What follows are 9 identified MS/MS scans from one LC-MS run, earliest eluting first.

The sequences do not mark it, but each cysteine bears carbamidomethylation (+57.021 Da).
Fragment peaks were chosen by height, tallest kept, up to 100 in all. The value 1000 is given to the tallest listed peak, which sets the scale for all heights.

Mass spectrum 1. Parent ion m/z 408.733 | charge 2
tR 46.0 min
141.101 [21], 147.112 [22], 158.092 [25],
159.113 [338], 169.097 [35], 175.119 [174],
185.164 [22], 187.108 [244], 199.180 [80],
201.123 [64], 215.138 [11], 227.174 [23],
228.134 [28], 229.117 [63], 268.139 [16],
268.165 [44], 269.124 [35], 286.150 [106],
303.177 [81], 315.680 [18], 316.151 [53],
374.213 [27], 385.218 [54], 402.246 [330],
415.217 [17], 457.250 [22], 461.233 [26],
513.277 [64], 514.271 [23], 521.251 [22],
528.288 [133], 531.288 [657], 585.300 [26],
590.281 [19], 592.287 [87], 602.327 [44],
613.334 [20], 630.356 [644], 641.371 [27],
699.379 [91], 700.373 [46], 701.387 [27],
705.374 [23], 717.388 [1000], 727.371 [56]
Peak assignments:
| m/z | ion |
|---|---|
| 175.119 | y1 +R |
| 303.177 | y2 +Q |
| 402.246 | y3 +V |
| 531.288 | y4 +E |
| 630.356 | y5 +V |
| 315.680 | y5²⁺ |
| 717.388 | y6 +S |
| 187.108 | b2 +VS |
| 415.217 | b4 +VE |
| 158.092 | y1-NH3 |
| 286.150 | y2-NH3 |
| 385.218 | y3-NH3 |
| 513.277 | y4-H2O |
| 613.334 | y5-NH3 |
| 699.379 | y6-H2O |
| 169.097 | b2-H2O |
| 268.165 | b3-H2O |
| 159.113 | a2 |
| 201.123 | internal-VE-CO |
| 228.134 | internal-VQ |
| 229.117 | internal-VE |
| 316.151 | internal-SVE |
ID: VSVEVQR
Assignment confidence: confident
Other contenders: none close
Organism: Bdellovibrio bacteriovorus

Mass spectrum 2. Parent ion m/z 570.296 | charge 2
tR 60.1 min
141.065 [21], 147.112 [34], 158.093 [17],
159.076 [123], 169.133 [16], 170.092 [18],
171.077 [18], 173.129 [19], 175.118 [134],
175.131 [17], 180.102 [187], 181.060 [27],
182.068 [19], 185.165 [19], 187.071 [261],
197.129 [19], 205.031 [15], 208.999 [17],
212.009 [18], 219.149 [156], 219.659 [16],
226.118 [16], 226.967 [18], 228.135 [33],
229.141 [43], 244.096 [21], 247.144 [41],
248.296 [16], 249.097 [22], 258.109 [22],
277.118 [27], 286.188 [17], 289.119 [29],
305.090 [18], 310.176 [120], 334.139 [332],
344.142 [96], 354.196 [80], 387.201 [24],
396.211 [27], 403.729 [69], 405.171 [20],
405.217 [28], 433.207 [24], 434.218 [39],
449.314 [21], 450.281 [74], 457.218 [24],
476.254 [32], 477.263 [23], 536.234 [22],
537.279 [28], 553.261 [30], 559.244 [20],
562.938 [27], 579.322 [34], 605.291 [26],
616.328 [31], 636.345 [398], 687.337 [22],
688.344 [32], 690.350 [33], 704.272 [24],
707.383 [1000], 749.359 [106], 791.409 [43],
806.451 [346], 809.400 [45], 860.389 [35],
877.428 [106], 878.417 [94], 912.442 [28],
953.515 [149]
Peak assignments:
| m/z | ion |
|---|---|
| 175.118 | y1 +R |
| 450.281 | y3 +FK |
| 579.322 | y4 +E |
| 636.345 | y5 +G |
| 707.383 | y6 +A |
| 354.196 | y6²⁺ |
| 806.451 | y7 +V |
| 403.729 | y7²⁺ |
| 953.515 | y8 +F |
| 477.263 | y8²⁺ |
| 187.071 | b2 +GE |
| 334.139 | b3 +F |
| 433.207 | b4 +V |
| 158.093 | y1-NH3 |
| 286.188 | y2-NH3 |
| 690.350 | y6-NH3 |
| 159.076 | a2 |
| 219.149 | internal-FV-CO |
| 228.135 | internal-VAG |
| 247.144 | internal-FV |
| 258.109 | internal-AGE |
| 277.118 | internal-EF |
ID: GEFVAGEFKR
Assignment confidence: confident
Other contenders: none close

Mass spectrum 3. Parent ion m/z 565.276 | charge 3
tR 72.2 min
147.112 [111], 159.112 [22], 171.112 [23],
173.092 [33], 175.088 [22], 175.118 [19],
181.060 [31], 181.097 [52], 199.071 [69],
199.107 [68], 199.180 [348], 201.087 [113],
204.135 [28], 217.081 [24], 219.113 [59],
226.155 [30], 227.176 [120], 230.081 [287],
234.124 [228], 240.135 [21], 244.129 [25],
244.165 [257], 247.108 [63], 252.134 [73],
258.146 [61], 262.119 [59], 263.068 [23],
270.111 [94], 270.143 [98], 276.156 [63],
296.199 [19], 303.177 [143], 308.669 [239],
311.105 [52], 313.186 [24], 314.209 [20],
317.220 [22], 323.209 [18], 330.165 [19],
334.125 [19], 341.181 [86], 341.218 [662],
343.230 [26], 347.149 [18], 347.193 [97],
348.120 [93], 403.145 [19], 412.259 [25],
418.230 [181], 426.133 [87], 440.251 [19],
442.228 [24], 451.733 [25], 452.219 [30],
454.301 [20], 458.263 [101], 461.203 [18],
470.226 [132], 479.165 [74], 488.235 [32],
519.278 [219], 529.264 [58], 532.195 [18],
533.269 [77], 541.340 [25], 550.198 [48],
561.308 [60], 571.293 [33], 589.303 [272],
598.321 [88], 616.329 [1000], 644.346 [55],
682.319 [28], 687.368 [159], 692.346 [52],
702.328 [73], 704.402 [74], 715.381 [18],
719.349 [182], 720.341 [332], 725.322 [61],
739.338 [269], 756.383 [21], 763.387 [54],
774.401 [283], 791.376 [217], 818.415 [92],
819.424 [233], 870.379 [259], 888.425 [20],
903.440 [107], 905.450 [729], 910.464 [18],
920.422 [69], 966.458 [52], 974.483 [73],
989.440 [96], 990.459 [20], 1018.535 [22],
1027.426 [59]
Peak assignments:
| m/z | ion |
|---|---|
| 147.112 | y1 +K |
| 276.156 | y2 +E |
| 347.193 | y3 +A |
| 418.230 | y4 +A |
| 519.278 | y5 +T |
| 616.329 | y6 +P |
| 308.669 | y6²⁺ |
| 687.368 | y7 +A |
| 774.401 | y8 +S |
| 903.440 | y9 +E |
| 452.219 | y9²⁺ |
| 974.483 | y10 +A |
| 343.230 | b3 +KIT |
| 458.263 | b4 +D |
| 589.303 | b5 +M |
| 720.341 | b6 +M |
| 791.376 | b7 +A |
| 920.422 | b8 +E |
| 258.146 | y2-H2O |
| 330.165 | y3-NH3 |
| 598.321 | y6-H2O |
| 756.383 | y8-H2O |
| 440.251 | b4-H2O |
| 571.293 | b5-H2O |
| 702.328 | b6-H2O |
| 989.440 | b9-H2O |
| 561.308 | a5 |
| 692.346 | a6 |
| 763.387 | a7 |
| 244.129 | internal-TAA |
| 252.134 | internal-APT-H2O |
| 270.143 | internal-APT |
| 334.125 | internal-MMA |
| 341.181 | internal-APTA |
| 348.120 | internal-TDM |
| 470.226 | internal-PTAAE |
| 479.165 | internal-TDMM |
ID: KITDMMAESAPTAAEK
Assignment confidence: confident
Other contenders: none close
Organism: Bdellovibrio bacteriovorus
Apparently also in the isolation window: YM[Oxidation]DYSLPPK/2 at m/z 565.27, with y2 244.165, b2 311.105, y3 341.218, b3 426.133, y4 454.301, y6 704.402, y7 819.424, y8 966.458

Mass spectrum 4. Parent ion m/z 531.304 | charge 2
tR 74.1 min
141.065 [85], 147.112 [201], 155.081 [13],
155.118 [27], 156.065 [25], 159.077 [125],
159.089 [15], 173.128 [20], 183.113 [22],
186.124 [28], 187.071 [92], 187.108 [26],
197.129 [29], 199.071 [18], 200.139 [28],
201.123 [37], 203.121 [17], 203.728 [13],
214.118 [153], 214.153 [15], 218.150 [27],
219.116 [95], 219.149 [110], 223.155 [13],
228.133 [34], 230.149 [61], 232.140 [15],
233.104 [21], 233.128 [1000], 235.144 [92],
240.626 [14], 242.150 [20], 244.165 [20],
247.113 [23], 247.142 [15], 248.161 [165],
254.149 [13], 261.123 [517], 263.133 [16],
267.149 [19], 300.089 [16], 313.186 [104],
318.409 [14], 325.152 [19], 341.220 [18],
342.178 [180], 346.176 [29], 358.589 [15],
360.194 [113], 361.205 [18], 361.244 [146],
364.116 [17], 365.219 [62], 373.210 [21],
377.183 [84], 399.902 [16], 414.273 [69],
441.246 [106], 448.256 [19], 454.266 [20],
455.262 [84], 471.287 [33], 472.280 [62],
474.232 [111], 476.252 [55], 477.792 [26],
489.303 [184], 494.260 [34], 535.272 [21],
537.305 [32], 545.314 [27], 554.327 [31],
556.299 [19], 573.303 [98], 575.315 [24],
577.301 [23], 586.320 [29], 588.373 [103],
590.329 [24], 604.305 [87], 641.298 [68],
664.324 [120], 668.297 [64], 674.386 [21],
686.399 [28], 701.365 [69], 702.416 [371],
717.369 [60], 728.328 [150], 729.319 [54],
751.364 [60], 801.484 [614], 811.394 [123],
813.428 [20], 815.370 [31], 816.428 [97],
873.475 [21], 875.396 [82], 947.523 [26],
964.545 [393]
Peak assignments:
| m/z | ion |
|---|---|
| 147.112 | y1 +K |
| 248.161 | y2 +T |
| 361.244 | y3 +I |
| 489.303 | y4 +Q |
| 588.373 | y5 +V |
| 702.416 | y6 +N |
| 801.484 | y7 +V |
| 964.545 | y8 +Y |
| 261.123 | b2 +PY |
| 360.194 | b3 +V |
| 474.232 | b4 +N |
| 573.303 | b5 +V |
| 701.365 | b6 +Q |
| 230.149 | y2-H2O |
| 471.287 | y4-H2O |
| 472.280 | y4-NH3 |
| 947.523 | y8-NH3 |
| 342.178 | b3-H2O |
| 233.128 | a2 |
| 186.124 | internal-VN-CO |
| 200.139 | internal-VQ-CO |
| 214.118 | internal-VN |
| 214.153 | internal-QI-CO |
| 228.133 | internal-VQ |
| 242.150 | internal-QI |
| 313.186 | internal-VNV |
| 341.220 | internal-VQI |
| 377.183 | internal-YVN |
| 441.246 | internal-VNVQ |
| 455.262 | internal-NVQI |
| 476.252 | internal-YVNV |
ID: PYVNVQITK
Assignment confidence: confident
Other contenders: none close
Organism: Bdellovibrio bacteriovorus
Apparently also in the isolation window: GEFSM[Oxidation]EFAK/2 at m/z 531.23, with b2 187.071, y2 218.150, y3 365.219, y4 494.260, y5 641.298, y6 728.328, y7 875.396

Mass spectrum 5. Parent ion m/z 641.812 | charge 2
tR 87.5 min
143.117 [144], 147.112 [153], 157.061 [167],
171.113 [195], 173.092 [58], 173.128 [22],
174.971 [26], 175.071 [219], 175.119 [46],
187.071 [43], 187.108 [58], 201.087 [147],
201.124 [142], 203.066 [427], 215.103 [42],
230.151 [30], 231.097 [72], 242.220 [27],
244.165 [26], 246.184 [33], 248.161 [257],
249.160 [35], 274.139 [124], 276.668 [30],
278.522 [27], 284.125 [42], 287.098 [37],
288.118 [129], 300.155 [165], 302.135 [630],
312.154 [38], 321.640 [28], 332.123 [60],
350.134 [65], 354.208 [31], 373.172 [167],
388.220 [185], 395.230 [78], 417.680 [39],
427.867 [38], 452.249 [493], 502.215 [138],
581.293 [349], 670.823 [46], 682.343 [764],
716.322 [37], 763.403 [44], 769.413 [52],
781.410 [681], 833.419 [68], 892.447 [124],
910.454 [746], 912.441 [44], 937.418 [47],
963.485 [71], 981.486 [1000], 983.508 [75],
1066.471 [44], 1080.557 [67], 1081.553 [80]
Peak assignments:
| m/z | ion |
|---|---|
| 147.112 | y1 +K |
| 248.161 | y2 +T |
| 395.230 | y3 +F |
| 452.249 | y4 +G |
| 581.293 | y5 +E |
| 682.343 | y6 +T |
| 781.410 | y7 +V |
| 910.454 | y8 +E |
| 981.486 | y9 +A |
| 1080.557 | y10 +V |
| 203.066 | b2 +SD |
| 302.135 | b3 +V |
| 373.172 | b4 +A |
| 502.215 | b5 +E |
| 230.151 | y2-H2O |
| 763.403 | y7-H2O |
| 892.447 | y8-H2O |
| 963.485 | y9-H2O |
| 284.125 | b3-H2O |
| 175.071 | a2 |
| 274.139 | a3 |
| 143.117 | internal-VA-CO |
| 171.113 | internal-VA |
| 173.092 | internal-AE-CO |
| 173.128 | internal-VT-CO |
| 187.071 | internal-EG |
| 187.108 | internal-DV-CO |
| 201.087 | internal-AE |
| 201.124 | internal-VT |
| 215.103 | internal-DV |
| 231.097 | internal-TE |
| 288.118 | internal-TEG |
| 300.155 | internal-VAE |
| 1081.553 | y10 iso1 |
ID: SDVAEVTEGFTK
Assignment confidence: confident
Other contenders: none close
Organism: Bdellovibrio bacteriovorus

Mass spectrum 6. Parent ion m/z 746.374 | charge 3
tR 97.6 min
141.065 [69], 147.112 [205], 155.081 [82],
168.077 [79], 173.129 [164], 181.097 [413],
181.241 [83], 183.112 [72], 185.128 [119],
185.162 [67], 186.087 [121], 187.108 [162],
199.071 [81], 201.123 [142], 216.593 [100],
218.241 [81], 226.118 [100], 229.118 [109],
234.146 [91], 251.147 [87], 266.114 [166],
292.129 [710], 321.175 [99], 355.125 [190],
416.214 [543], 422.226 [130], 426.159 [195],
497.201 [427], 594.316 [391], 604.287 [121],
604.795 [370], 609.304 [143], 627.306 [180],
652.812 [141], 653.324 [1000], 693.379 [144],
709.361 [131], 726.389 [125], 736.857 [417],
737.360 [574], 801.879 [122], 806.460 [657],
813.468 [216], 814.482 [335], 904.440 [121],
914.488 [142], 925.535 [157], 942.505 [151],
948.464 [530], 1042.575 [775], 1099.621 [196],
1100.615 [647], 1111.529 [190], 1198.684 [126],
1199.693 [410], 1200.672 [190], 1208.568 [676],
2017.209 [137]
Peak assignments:
| m/z | ion |
|---|---|
| 147.112 | y1 +K |
| 234.146 | y2 +S |
| 321.175 | y3 +S |
| 422.226 | y4 +T |
| 594.316 | y6 +TA |
| 693.379 | y7 +V |
| 806.460 | y8 +L |
| 627.306 | b7 |
| 726.389 | b8 +V |
| 355.125 | b4-NH3 |
| 426.159 | b5-NH3 |
| 497.201 | b6-NH3 |
| 609.304 | b7-H2O |
| 709.361 | b8-NH3 |
ID: QADGAALVSSGNNM[Oxidation]VLVTATSSK
Assignment confidence: probable
Other contenders: none close
Organism: Bdellovibrio bacteriovorus

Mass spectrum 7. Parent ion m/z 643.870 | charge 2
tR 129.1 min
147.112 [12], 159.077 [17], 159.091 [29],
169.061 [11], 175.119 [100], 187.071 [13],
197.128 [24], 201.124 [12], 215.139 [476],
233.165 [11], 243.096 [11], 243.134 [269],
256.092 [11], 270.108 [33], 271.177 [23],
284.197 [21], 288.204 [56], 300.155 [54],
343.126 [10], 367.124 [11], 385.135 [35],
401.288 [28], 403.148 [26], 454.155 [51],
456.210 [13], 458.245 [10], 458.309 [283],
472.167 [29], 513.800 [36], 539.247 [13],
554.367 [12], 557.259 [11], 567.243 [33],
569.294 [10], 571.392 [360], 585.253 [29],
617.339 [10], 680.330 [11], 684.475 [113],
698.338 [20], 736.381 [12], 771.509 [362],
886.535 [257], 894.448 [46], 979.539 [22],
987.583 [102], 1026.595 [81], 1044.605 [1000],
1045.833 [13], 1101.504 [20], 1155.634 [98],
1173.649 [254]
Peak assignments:
| m/z | ion |
|---|---|
| 175.119 | y1 +R |
| 288.204 | y2 +L |
| 401.288 | y3 +L |
| 458.309 | y4 +G |
| 571.392 | y5 +L |
| 684.475 | y6 +I |
| 771.509 | y7 +S |
| 886.535 | y8 +D |
| 987.583 | y9 +T |
| 1044.605 | y10 +G |
| 1173.649 | y11 +E |
| 243.134 | b2 +IE |
| 300.155 | b3 +G |
| 271.177 | y2-NH3 |
| 554.367 | y5-NH3 |
| 1026.595 | y10-H2O |
| 513.800 | y10-H2O²⁺ |
| 1155.634 | y11-H2O |
| 585.253 | b6-H2O |
| 698.338 | b7-H2O |
| 215.139 | a2 |
| 159.077 | internal-GT |
| 169.061 | internal-EG-H2O |
| 187.071 | internal-EG |
| 201.124 | internal-SI |
| 284.197 | internal-ILG |
| 403.148 | internal-EGTD |
ID: IEGTDSILGLLR
Assignment confidence: confident
Other contenders: none close
Organism: Bdellovibrio bacteriovorus

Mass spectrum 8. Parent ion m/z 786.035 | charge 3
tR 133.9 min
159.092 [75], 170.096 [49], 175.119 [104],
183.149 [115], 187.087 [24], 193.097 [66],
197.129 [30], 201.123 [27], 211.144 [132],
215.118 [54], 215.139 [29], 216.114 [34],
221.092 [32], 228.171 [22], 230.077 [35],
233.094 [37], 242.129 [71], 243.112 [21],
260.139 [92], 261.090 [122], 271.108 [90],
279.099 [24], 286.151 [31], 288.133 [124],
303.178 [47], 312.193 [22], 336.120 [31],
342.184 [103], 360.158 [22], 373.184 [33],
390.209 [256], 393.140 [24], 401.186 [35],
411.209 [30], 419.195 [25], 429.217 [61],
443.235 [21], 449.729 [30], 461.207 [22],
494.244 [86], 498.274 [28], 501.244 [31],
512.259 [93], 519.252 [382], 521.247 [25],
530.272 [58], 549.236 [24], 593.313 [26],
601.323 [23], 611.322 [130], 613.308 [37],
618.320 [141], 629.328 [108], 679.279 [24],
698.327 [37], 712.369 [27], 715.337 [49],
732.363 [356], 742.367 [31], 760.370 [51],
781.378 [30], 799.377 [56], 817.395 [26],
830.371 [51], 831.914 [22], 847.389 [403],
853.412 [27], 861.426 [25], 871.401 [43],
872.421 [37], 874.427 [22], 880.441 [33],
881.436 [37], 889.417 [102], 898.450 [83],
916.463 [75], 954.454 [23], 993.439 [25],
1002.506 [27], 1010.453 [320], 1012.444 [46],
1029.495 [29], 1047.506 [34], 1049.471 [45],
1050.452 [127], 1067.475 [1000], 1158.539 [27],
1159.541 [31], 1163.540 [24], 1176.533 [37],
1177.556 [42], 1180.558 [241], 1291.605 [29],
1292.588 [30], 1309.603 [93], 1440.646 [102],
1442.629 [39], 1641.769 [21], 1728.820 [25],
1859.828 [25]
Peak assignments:
| m/z | ion |
|---|---|
| 175.119 | y1 +R |
| 303.178 | y2 +Q |
| 390.209 | y3 +S |
| 519.252 | y4 +E |
| 618.320 | y5 +V |
| 732.363 | y6 +N |
| 847.389 | y7 +D |
| 1010.453 | y8 +Y |
| 1067.475 | y9 +G |
| 1180.558 | y10 +I |
| 1309.603 | y11 +E |
| 1440.646 | y12 +M |
| 288.133 | b2 +WT |
| 498.274 | b4 +PI |
| 817.395 | b7 +MST |
| 916.463 | b8 +V |
| 1047.506 | b9 +M |
| 1176.533 | b10 +E |
| 286.151 | y2-NH3 |
| 373.184 | y3-NH3 |
| 501.244 | y4-H2O |
| 715.337 | y6-NH3 |
| 830.371 | y7-NH3 |
| 1049.471 | y9-H2O |
| 1050.452 | y9-NH3 |
| 1163.540 | y10-NH3 |
| 698.327 | b6-H2O |
| 799.377 | b7-H2O |
| 898.450 | b8-H2O |
| 1029.495 | b9-H2O |
| 1158.539 | b10-H2O |
| 260.139 | a2 |
| 183.149 | internal-PI-CO |
| 193.097 | internal-GY-CO |
| 201.123 | internal-TV |
| 211.144 | internal-PI |
| 221.092 | internal-GY |
| 230.077 | internal-DN |
| 233.094 | internal-ME-CO |
| 261.090 | internal-ME |
| 279.099 | internal-YD |
| 312.193 | internal-TPI |
| 336.120 | internal-GYD |
| 342.184 | internal-PIM |
| 360.158 | internal-VME |
| 393.140 | internal-YDN |
| 419.195 | internal-MSTV |
| 429.217 | internal-PIMS |
| 443.235 | internal-TPIM |
| 461.207 | internal-TVME |
| 629.328 | internal-PIMSTV |
| 159.092 | W immonium |
| 1159.541 | b10-H2O iso1 |
ID: WTPIMSTVMEIGYDNVESQR
Assignment confidence: confident
Other contenders: none close
Organism: Escherichia coli

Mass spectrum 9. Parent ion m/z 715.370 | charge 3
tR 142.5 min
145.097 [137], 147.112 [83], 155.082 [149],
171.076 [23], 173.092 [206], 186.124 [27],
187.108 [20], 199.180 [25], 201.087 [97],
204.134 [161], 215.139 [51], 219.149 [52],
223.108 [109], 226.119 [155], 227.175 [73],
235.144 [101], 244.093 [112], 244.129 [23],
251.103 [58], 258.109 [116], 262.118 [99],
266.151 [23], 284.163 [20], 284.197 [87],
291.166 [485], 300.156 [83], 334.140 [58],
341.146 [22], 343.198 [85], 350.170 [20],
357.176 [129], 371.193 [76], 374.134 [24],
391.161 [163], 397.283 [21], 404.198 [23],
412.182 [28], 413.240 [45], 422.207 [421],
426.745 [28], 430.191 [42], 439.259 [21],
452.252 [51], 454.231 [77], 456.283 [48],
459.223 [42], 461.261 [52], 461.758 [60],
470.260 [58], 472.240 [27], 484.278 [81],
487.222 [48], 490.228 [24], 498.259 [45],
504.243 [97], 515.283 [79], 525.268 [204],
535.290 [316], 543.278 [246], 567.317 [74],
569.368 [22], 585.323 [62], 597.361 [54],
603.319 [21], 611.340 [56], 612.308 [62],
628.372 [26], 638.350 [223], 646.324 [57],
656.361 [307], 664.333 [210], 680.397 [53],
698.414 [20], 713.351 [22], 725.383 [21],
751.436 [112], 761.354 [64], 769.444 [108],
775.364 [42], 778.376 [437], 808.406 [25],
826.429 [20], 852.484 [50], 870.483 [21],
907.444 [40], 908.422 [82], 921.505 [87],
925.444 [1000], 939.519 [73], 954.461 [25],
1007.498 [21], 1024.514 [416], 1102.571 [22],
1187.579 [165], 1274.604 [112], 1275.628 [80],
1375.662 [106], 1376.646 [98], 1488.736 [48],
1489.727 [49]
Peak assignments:
| m/z | ion |
|---|---|
| 147.112 | y1 +K |
| 204.134 | y2 +G |
| 291.166 | y3 +S |
| 422.207 | y4 +M |
| 535.290 | y5 +L |
| 664.333 | y6 +E |
| 778.376 | y7 +N |
| 925.444 | y8 +F |
| 1024.514 | y9 +V |
| 1187.579 | y10 +Y |
| 1274.604 | y11 +S |
| 1375.662 | y12 +T |
| 1488.736 | y13 +L |
| 173.092 | b2 +AT |
| 244.129 | b3 +A |
| 430.191 | b5 +EG |
| 543.278 | b6 +L |
| 656.361 | b7 +I |
| 769.444 | b8 +L |
| 186.124 | y2-H2O |
| 187.108 | y2-NH3 |
| 404.198 | y4-H2O |
| 646.324 | y6-H2O |
| 761.354 | y7-NH3 |
| 908.422 | y8-NH3 |
| 504.243 | y9-NH3²⁺ |
| 155.082 | b2-H2O |
| 226.119 | b3-H2O |
| 412.182 | b5-H2O |
| 525.268 | b6-H2O |
| 638.350 | b7-H2O |
| 751.436 | b8-H2O |
| 852.484 | b9-H2O |
| 939.519 | b10-H2O |
| 1102.571 | b11-H2O |
| 145.097 | a2 |
| 515.283 | a6 |
| 199.180 | internal-LI-CO |
| 201.087 | internal-AE |
| 215.139 | internal-LT |
| 223.108 | internal-SY-CO |
| 227.175 | internal-LI |
| 244.093 | internal-NE |
| 251.103 | internal-SY |
| 258.109 | internal-AEG |
| 262.118 | internal-FN |
| 284.197 | internal-GLI |
| 300.156 | internal-EGL |
| 350.170 | internal-SYV |
| 357.176 | internal-NEL |
| 371.193 | internal-AEGL |
| 391.161 | internal-FNE |
| 397.283 | internal-GLIL |
| 413.240 | internal-EGLI |
| 490.228 | internal-VFNE |
| 1489.727 | y13 iso1 |
ID: ATAEGLILTSYVFNELMSGK
Assignment confidence: confident
Other contenders: none close
Organism: Bdellovibrio bacteriovorus

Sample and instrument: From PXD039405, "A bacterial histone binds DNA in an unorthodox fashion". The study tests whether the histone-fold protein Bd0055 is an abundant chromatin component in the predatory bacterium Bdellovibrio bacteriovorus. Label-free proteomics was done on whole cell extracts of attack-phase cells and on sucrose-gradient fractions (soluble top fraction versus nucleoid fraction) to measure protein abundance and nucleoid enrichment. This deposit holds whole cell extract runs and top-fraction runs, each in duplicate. The sample: organism: Bdellovibrio bacteriovorus; material: cells; extract: whole cell extract; method: Q Exactive, HCD, 120 min gradient. Digest: trypsin. Fragmentation mode: HCD.